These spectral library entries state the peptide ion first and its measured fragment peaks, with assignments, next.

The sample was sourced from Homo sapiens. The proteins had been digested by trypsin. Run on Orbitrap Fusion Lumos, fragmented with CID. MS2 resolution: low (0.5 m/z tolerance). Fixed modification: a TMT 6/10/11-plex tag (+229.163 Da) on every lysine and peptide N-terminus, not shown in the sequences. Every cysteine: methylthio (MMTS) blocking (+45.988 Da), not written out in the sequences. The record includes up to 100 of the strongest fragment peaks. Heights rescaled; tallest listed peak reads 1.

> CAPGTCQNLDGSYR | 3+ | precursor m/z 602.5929
590.92=1.00
482.56=0.93 (y4 or b7-18^2)
358.34=0.53
471.35=0.50
548.86=0.50 (b8^2)
597.26=0.49 (y5)
539.95=0.34 (b8-18^2)
450.30=0.33 (b2)
585.00=0.33
705.27=0.33 (b5)
710.40=0.28 (y6)
824.52=0.25 (y7)
330.32=0.15
418.74=0.14
443.22=0.12
489.39=0.12
854.34=0.12 (b6)
230.25=0.12
551.42=0.12 (y9^2)
596.29=0.11 (b9-18^2)
476.89=0.11 (y8^2)
653.97=0.10 (b10-18^2)
687.27=0.10 (b5-18)
582.16=0.10
427.57=0.09
468.21=0.09 (y8-17^2 or y8-18^2)
338.24=0.08 (y2)
491.72=0.08
807.39=0.07
662.96=0.07
647.23=0.06
526.17=0.06
542.84=0.06
982.44=0.06 (b7)
711.41=0.06 (y6 13C)
587.56=0.05
451.32=0.05 (b2 13C)
404.72=0.05
1096.44=0.05 (b8)
593.01=0.05
534.42=0.05
706.26=0.05 (b5 13C)
952.43=0.05 (y8)
725.99=0.05
580.14=0.05
278.10=0.05
760.33=0.05
734.97=0.04
531.41=0.04
533.33=0.04
425.27=0.04 (y3)
412.85=0.04 (y7^2)
579.24=0.04
353.28=0.04
691.38=0.04
379.17=0.04 (b1)
574.05=0.04
339.33=0.03
678.98=0.03 (y12^2)
473.40=0.03
575.33=0.03
588.74=0.03
505.25=0.03
875.24=0.03
582.97=0.03
550.35=0.03
935.36=0.03
247.22=0.03
419.49=0.03
392.10=0.03
688.28=0.03 (b5-18 13C)
682.69=0.03
586.48=0.03
558.93=0.03
855.36=0.02 (b6 13C)
645.34=0.02
422.22=0.02 (a2)
692.37=0.02
359.04=0.02
818.02=0.02
581.10=0.02
436.28=0.02
344.25=0.02
547.30=0.02
598.30=0.02 (y5 13C)
630.83=0.02
449.33=0.02
858.18=0.02
472.30=0.02
375.18=0.02
808.98=0.02
576.33=0.02
836.27=0.02
636.90=0.02
357.56=0.02
565.16=0.02
228.27=0.02
953.45=0.02 (y8 13C)
591.93=0.01
557.55=0.01
Certainty: 99%

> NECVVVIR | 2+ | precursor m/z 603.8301
761.38=1.00
472.80=0.86
1049.56=0.46
595.01=0.42 (prec-18^2)
919.53=0.35 (b6)
1051.50=0.33
820.38=0.30 (b5)
587.30=0.27
1032.51=0.27 (b7)
345.30=0.26
1050.54=0.22
230.24=0.21
288.25=0.21 (y2)
862.46=0.21
458.64=0.19
721.24=0.15 (b4)
977.48=0.15
1052.47=0.14
734.34=0.14 (y6)
563.90=0.14
863.42=0.13 (y7)
749.36=0.12
620.32=0.12
582.77=0.12
455.38=0.12
512.15=0.12
530.22=0.11
521.24=0.09
787.44=0.09
473.61=0.08
788.53=0.07
826.44=0.07
588.13=0.07
344.24=0.07 (b1)
827.55=0.07
1048.43=0.07
622.22=0.06 (b3)
271.15=0.06 (y2-17)
786.39=0.06
559.31=0.06
289.33=0.06
580.93=0.05
790.51=0.05
944.68=0.05
731.45=0.04
535.24=0.04
445.36=0.04
1026.61=0.04
486.16=0.04
576.35=0.03
641.04=0.03
1034.45=0.03
361.20=0.03
558.24=0.03
592.67=0.03
546.48=0.03
376.17=0.03
410.77=0.03
735.31=0.03 (y6 13C)
480.97=0.03
263.19=0.03
818.98=0.03
175.27=0.03
273.43=0.03
525.63=0.03
585.25=0.03
516.39=0.03
359.26=0.02
464.09=0.02
450.32=0.02
978.48=0.02
959.65=0.02
789.49=0.02
463.16=0.02
828.55=0.02
476.33=0.02
596.04=0.02
620.98=0.02
573.32=0.02
430.38=0.02
370.26=0.02 (y3-17)
891.08=0.02
405.91=0.02
716.30=0.02
1031.65=0.02
444.09=0.02
1033.80=0.02
691.15=0.02
547.36=0.02
575.04=0.02
722.18=0.02 (b4 13C)
416.82=0.02
699.24=0.02
812.45=0.02
387.34=0.02
556.95=0.02
792.40=0.02
845.23=0.02
586.08=0.02
777.19=0.02
Certainty: 99%